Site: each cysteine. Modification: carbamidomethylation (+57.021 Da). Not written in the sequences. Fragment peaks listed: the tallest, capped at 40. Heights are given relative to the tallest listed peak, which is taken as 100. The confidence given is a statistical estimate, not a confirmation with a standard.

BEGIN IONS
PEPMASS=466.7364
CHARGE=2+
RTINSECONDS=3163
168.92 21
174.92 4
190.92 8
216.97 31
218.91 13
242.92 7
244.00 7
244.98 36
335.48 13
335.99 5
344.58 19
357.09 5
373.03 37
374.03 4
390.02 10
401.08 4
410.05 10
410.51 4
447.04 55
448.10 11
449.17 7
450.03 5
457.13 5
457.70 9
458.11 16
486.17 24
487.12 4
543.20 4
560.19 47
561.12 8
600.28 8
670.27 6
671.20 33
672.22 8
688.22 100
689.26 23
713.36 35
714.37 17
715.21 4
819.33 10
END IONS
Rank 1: IMQLGFSH - very strong, 99%
Modifications: none
Formula: C42H65N11O11S
Precursor error: -0.3 ppm
Intensity explained: 73%
Cleavages seen: 6 of 7
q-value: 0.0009
Protein: DNA-directed RNA polymerase subunit beta' (rpoC, A0A179BYT6)
Residues: 624-631
Termini: one end was not made by the enzyme
Assigned peaks: y2 (242.92), y3 (390.02), y4 (447.04), y5 (560.19), y6 (688.22), y6^2 (344.58), y7 (819.33), y7^2 (410.05), b2 (244.98), b3 (373.03), b4 (486.17), b5 (543.20), y6-H2O (670.27), y6-NH3 (671.20), y7-H2O^2 (401.08), a2 (216.97), prec-H2O^2 (457.70), b3 13C (374.03), y4 13C (448.10), b4 13C (487.12), y5 13C (561.12), y6 13C (689.26)

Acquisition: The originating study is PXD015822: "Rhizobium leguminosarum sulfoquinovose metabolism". Species: Rhizobium cf. leguminosarum. The sample: material: whole cell lysate; treatment: sulfoquinovose. The enzyme used for digestion was trypsin. Mass spectrometer LTQ Orbitrap Elite, fragmentation CID. MS2 resolution: low (0.5 m/z tolerance).